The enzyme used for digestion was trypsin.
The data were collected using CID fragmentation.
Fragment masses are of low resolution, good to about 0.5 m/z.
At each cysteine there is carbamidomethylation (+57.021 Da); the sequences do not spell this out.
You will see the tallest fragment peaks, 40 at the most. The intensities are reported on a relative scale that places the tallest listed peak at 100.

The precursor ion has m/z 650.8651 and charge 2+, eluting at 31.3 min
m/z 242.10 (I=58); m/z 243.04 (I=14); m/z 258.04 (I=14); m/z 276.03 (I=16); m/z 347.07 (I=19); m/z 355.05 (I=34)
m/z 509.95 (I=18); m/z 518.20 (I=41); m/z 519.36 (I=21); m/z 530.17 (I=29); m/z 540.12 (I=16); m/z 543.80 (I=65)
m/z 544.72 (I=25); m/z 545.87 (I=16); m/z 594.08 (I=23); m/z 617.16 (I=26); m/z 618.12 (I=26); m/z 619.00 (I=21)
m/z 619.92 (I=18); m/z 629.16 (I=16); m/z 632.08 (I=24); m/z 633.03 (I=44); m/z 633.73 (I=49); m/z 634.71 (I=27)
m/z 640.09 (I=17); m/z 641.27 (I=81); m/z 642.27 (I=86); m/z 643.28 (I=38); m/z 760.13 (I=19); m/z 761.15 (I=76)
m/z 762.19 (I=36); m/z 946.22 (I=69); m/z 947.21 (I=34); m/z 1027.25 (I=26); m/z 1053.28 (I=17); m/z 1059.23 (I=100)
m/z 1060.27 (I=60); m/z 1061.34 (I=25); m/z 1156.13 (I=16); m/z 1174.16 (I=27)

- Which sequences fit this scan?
  IQLGQGSAAQVTK, very strong, 99%

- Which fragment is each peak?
  242.10  b2
347.07  y3
355.05  b3
530.17  y11^2
540.12  b5
594.08  y12^2
617.16  y6
761.15  y8
762.19  y8 M+1
946.22  y10
947.21  y10 M+1
1053.28  b11
1059.23  y11
1060.27  y11 M+1

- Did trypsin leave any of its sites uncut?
  None were missed.

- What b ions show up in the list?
  b2, b3, b5 and b11.